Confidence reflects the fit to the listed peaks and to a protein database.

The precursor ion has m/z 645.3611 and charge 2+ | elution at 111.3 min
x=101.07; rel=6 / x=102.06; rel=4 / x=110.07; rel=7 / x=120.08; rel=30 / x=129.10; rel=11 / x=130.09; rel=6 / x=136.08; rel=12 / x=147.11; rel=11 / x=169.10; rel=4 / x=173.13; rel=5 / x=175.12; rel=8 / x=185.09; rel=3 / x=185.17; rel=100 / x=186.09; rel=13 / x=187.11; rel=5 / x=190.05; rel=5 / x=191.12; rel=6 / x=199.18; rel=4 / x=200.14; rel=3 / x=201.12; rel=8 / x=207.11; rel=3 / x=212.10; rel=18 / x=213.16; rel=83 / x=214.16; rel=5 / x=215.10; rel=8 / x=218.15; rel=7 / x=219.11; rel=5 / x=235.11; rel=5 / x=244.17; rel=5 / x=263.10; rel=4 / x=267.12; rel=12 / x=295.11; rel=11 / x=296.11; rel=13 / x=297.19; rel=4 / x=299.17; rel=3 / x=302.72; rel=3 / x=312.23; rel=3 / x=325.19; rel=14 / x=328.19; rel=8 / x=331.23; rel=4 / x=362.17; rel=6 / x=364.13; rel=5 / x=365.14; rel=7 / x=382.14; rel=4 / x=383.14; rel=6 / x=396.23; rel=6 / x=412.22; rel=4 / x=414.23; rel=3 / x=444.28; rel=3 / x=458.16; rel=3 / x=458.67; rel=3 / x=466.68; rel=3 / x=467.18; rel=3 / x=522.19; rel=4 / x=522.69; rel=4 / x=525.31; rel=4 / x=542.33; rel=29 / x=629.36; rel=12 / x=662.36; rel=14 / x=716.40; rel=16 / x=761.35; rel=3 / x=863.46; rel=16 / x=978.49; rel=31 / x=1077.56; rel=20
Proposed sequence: VLVDFSSPNIAK 0.60; or IVVDFSSPNIAK 0.35
Precursor neutral mass: 1288.708 Da
Matched peaks (top candidate):
ion	m/z
y1 +K	147.11
y2 +A	218.15
y3 +I	331.23
y5 +PN	542.33
y6 +S	629.36
y7 +S	716.40
y8 +F	863.46
y9 +D	978.49
y10 +V	1077.56
b2 +VL	213.16
b3 +V	312.23
y1-H2O	129.10
y1-NH3	130.09
y2-H2O	200.14
y2-NH3	201.12
y5-NH3	525.31
a2	185.17
int SP	185.09
int VD-CO	187.11
int FS-CO	207.11
int PN	212.10
int VD	215.10
int FS	235.11
int DF	263.10
int NIA	299.17
int PNI	325.19
int LVD	328.19
int VDF	362.17
int PNIA	396.23
int SPNI	412.22
F immonium	120.08
b2 M+1	214.16

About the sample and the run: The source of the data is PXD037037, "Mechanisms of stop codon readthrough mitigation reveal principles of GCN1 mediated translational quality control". Species in the dataset: Caenorhabditis elegans and Homo sapiens. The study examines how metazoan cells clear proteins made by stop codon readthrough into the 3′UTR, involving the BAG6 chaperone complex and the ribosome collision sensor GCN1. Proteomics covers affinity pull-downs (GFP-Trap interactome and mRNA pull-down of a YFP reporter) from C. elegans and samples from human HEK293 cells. The peptides result from digestion with trypsin. Tandem mass spectra were obtained on Q Exactive HF by means of HCD fragmentation.